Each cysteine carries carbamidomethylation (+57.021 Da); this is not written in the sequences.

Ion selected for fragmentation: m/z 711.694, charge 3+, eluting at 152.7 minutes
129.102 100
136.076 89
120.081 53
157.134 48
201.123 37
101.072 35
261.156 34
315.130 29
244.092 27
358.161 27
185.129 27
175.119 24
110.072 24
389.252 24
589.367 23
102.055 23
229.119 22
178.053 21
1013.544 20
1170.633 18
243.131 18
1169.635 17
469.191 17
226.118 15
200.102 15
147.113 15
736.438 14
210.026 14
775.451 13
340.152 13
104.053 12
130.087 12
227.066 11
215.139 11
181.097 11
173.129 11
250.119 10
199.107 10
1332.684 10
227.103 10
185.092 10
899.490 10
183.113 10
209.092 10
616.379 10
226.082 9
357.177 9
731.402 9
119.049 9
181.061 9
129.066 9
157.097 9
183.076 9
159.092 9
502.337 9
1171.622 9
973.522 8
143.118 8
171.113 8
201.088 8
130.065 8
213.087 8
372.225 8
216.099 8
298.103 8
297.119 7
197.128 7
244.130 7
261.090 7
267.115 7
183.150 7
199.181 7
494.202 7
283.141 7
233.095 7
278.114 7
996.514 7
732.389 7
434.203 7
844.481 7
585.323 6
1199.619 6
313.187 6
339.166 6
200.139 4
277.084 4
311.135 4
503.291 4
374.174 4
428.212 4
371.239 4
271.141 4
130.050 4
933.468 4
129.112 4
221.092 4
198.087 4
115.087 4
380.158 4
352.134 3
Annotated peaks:
  101.07 immonium Q
  102.06 immonium E
  104.05 immonium M
  120.08 immonium F
  129.10 y1-H2O
  130.09 y1-NH3
  136.08 immonium Y
  147.11 y1
  157.13 a2
  185.13 b2
  244.13 y2-NH3
  261.16 y2
  271.14 int. GVN
  313.19 b3
  315.13 int. AQD
  340.15 int. DLE-H2O
  352.13 int. MYG
  357.18 int. QDL
  358.16 int. DLE
  371.24 y3-H2O
  372.23 y3-NH3
  374.17 int. LEM
  389.25 y3
  428.21 b4
  434.20 int. YGVN
  502.34 y4
  585.32 y10(2+)
  589.37 y5
  736.44 y6
  899.49 y7
  996.51 y8-NH3
  1013.54 y8
  1169.64 y10
  1170.63 y10 isotope
  1332.68 y11
Sequence: IAQDLEMYGVNYFSIKNK
How sure: 99%
PTMs: none | Molecular formula: C97H149N23O29S | Bond coverage: 13 of 17 | Residues whose order the peaks leave open: I1-A2, L5-M7, G9-V10

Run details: Species: Homo sapiens. The sample: material: peripheral blood mononuclear cells; treatment: inflammatory stimulation; extract: cytoplasmic protein fraction; method: Q Exactive, shotgun LC-MS/MS. The sample was digested using trypsin. The technique used to fragment the peptides was HCD.